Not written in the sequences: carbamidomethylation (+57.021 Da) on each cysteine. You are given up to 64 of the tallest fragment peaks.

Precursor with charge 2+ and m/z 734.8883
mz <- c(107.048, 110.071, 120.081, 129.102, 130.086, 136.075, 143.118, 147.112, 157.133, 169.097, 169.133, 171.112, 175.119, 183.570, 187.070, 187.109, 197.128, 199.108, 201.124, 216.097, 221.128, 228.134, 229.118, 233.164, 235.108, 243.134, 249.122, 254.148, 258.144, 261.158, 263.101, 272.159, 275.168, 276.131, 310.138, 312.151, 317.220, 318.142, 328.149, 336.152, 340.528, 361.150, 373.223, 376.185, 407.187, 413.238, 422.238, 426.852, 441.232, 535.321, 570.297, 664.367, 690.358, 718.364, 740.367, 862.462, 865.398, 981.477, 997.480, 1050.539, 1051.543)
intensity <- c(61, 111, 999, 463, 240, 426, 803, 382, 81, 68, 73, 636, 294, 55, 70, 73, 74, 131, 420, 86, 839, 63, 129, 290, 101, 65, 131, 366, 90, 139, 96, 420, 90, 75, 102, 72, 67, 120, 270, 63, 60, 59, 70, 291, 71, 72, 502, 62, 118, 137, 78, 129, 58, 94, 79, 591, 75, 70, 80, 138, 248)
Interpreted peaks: 120.081 [Imm-F], 129.102 [y1-H2O], 130.086 [y1-NH3], 143.118 [a2], 147.112 [y1], 171.112 [b2], 199.108 [int TP], 221.128 [int TF-CO], 233.164 [int IF-CO], 235.108 [int FS], 243.134 [int EI], 249.122 [int TF], 254.148 [b3-H2O], 258.144 [y2-NH3], 261.158 [int IF], 272.159 [b3], 275.168 [y2], 276.131 [int FQ], 310.138 [int PTE-H2O], 318.142 [int TFS-H2O], 328.149 [int PTE], 336.152 [int TFS], 422.238 [y3], 441.232 [int PTEI], 535.321 [y4], 664.367 [y5], 862.462 [y7], 1050.539 [y9]
Hits:
* GITFSTPTEIFQK	99%
Modifications: none; Formula: C68H105N15O21; Theoretical neutral mass: 1467.7609 Da; Mass error: +0.7 ppm; Matched intensity: 69%; Backbone bonds with an ion: 9 of 12; Neutral mass: 1467.762 Da

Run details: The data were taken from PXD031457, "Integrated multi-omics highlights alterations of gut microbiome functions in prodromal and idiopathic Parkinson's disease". The sample: organism: human gut metagenome; material: feces. The proteins had been digested by trypsin. MS used: Q Exactive HF.